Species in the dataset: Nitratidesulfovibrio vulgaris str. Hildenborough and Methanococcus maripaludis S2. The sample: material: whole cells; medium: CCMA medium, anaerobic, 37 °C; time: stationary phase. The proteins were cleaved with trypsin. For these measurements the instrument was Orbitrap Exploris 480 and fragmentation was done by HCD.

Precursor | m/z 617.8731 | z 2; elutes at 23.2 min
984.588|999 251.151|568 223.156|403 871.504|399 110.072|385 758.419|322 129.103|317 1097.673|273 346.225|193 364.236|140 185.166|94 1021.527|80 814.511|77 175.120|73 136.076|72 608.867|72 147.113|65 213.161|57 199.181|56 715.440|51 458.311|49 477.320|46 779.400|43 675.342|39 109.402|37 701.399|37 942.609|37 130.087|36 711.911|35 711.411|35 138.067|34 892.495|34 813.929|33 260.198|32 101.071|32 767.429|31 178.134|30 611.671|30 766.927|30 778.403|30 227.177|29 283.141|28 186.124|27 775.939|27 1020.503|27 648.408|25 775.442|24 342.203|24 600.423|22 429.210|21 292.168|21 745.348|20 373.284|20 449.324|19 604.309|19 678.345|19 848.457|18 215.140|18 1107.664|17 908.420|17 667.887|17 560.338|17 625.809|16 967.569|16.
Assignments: imm. H (110.072); y1+ (175.120); internal IV-CO (185.166); internal LL-CO (199.181); internal IV (213.161); a2+ (223.156); internal LL (227.177); b2+ (251.151); b3-H2O+ (346.225); b3+ (364.236); a4+ (449.324); y4+ (458.311); b4+ (477.320); prec-H2O++ (608.867); y6+ (701.399); y7+ (758.419); y8+ (871.504); y9-NH3+ (967.569); y9+ (984.588); y10+ (1097.673)
Putative IDs:
* HLLLGNEAIVR (0.99)
Mods: none | Mass error: +9.9 ppm | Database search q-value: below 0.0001 | Protein's organism: Nitratidesulfovibrio vulgaris | Observed mass: 1233.732 Da